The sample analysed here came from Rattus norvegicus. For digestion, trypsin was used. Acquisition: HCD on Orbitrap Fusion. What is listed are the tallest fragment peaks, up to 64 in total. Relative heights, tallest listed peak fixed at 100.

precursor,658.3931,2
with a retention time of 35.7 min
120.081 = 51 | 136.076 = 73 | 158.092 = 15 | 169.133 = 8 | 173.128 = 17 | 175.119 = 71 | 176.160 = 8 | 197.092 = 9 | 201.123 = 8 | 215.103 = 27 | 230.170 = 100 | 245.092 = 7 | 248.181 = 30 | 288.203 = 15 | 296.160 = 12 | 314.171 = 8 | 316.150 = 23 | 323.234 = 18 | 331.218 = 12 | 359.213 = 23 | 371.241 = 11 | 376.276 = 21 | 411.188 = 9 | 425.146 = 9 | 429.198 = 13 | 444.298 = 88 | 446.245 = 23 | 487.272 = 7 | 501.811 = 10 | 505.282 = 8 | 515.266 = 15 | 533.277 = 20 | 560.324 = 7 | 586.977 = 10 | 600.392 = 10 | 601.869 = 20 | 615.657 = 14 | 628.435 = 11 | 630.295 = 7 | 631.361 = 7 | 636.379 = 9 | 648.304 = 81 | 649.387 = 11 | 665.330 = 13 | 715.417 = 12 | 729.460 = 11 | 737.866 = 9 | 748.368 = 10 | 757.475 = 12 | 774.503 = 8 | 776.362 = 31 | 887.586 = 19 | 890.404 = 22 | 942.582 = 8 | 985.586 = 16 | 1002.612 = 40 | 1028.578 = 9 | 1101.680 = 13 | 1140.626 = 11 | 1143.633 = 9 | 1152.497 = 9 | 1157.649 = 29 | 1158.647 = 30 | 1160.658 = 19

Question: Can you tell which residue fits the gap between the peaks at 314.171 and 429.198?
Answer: Peak-to-peak difference 115.027; matches aspartate (D), residue mass 115.027.

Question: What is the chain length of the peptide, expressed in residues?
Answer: Length: 9 residues.

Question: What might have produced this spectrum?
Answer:
1. [+42.0106]-ATVDLEK[+229.1629]LR (secure)

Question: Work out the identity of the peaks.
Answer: y1-17 158.092, y1 175.119, b2-18 197.092, b2 215.103, intact tag 230.170, y2 288.203, b3-18 296.160, b3 314.171, internal TVD 316.150, b4-18 411.188, b4 429.198, y5^2 444.298, y6^2 501.811, internal LEK[+229.1629] 600.392, y8^2 601.869, y3-17 628.435, p-18^2 649.387, internal DLEK[+229.1629] 715.417, y4-17 757.475, y4 774.503, y5 887.586, y6-17 985.586, y6 1002.612, b7 1028.578, y7 1101.680

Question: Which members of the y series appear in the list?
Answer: y1, y2, y4, y5, y6, y7 and y8.

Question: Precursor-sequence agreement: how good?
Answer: Calculation gives m/z 658.3928, hence an error of +0.5 ppm.